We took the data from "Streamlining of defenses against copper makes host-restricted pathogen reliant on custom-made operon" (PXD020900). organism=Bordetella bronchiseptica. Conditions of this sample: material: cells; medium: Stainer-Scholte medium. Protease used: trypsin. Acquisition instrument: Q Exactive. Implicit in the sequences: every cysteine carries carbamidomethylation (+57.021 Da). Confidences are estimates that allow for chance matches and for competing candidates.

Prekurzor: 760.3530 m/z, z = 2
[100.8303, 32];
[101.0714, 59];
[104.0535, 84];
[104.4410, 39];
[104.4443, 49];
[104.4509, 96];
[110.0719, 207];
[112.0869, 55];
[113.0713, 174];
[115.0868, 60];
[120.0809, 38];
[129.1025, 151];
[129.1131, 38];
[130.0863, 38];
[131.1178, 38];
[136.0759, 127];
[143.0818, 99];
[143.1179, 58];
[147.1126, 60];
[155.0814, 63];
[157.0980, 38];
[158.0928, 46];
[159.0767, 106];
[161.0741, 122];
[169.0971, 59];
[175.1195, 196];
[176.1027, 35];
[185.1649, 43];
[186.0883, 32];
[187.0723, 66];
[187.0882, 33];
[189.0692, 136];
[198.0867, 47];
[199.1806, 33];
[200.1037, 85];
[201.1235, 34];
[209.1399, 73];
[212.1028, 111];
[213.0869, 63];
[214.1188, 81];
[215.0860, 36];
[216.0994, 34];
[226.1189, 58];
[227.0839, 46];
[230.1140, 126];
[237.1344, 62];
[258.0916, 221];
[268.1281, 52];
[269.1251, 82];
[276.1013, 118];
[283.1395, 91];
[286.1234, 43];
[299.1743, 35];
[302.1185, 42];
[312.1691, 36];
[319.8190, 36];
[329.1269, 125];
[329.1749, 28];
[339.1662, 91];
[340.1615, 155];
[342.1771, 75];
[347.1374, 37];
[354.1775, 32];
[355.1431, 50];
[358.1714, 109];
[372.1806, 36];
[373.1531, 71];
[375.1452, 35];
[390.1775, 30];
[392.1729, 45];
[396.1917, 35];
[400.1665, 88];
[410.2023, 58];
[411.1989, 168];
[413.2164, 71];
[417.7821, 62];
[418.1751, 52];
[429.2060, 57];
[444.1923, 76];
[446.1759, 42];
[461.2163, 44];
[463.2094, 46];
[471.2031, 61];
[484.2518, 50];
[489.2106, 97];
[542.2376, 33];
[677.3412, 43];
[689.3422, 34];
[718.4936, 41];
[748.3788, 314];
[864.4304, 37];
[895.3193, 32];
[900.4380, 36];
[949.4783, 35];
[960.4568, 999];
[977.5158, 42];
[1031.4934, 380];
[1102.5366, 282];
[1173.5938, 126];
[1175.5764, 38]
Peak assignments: 175.1195 = y1, 392.1729 = y3, 463.2094 = y4, 677.3412 = y6, 748.3788 = y7, 960.4568 = y9, 1031.4934 = y10, 1102.5366 = y11, 189.0692 = b2, 276.1013 = b3, 347.1374 = b4, 418.1751 = b5, 489.2106 = b6, 158.0928 = y1-NH3, 375.1452 = y3-NH3, 446.1759 = y4-NH3, 258.0916 = b3-H2O, 329.1269 = b4-H2O, 400.1665 = b5-H2O, 471.2031 = b6-H2O, 542.2376 = b7-H2O, 161.0741 = a2, 390.1775 = a5, 461.2163 = a6, 115.0868 = AA-CO internal, 143.0818 = AA internal, 159.0767 = SA internal, 169.0971 = AP internal, 187.0723 = DA internal, 212.1028 = SAA-H2O internal, 213.0869 = PD internal, 214.1188 = AAA internal, 230.1140 = SAA internal, 104.0535 = imm(M), 112.0869 = imm(R-NH3), 129.1131 = imm(R)
Likeliest peptide: GMSAAAAPDATLAGCR
Posterior probability: 99%
PTMs: only the fixed ones
Molecular formula: C60H102N20O22S2
Matched intensity: 53%
Source protein: Pyrroline-5-carboxylate reductase (proC_2, A0ABR4RKK5)
Protein's organism: Bordetella bronchiseptica
Order not fixed by the main ion series: G1-M2, P8-D9, T11-L12, G14-C15